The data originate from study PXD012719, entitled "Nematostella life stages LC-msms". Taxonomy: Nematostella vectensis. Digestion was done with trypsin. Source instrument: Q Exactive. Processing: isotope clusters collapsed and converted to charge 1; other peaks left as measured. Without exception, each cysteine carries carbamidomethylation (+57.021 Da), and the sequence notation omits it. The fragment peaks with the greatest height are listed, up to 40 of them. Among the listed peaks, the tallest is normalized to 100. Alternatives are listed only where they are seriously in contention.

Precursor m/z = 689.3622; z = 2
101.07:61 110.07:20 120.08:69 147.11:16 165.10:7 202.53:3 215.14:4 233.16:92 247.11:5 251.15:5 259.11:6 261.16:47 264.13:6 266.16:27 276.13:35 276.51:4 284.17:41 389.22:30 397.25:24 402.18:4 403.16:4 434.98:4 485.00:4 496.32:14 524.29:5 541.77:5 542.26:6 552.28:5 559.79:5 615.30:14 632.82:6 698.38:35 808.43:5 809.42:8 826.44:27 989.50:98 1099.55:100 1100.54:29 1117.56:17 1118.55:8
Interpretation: IFQYQSDVIHK (confidence 99%)
Theoretical neutral mass: 1376.7089 Da
Mass error: +0.7 ppm
Bond coverage: 9 of 10
From protein: Vitellogenin (NEMVEDRAFT_v1g205229, A7S177)
Termini: one end was not made by the enzyme
Stretches of unproven order: S6-D7
Marked peaks:
101.07 61 Imm-Q
110.07 20 Imm-H
120.08 69 Imm-F
147.11 16 y1
165.10 7 ?
202.53 3 ?
215.14 4 ?
233.16 92 a2
247.11 5 ?
251.15 5 int IH
259.11 6 ?
261.16 47 b2
264.13 6 ?
266.16 27 y2-H2O
276.13 35 int FQ
276.51 4 ?
284.17 41 y2
389.22 30 b3
397.25 24 y3
402.18 4 ?
403.16 4 ?
434.98 4 ?
485.00 4 ?
496.32 14 y4
524.29 5 a4
541.77 5 ?
542.26 6 ?
552.28 5 b4
559.79 5 ?
615.30 14 ?
632.82 6 y10^2
698.38 35 y6
808.43 5 y7-H2O
809.42 8 y7-NH3
826.44 27 y7
989.50 98 y8
1099.55 100 y9-H2O
1100.54 29 y9-NH3
1117.56 17 y9
1118.55 8 ?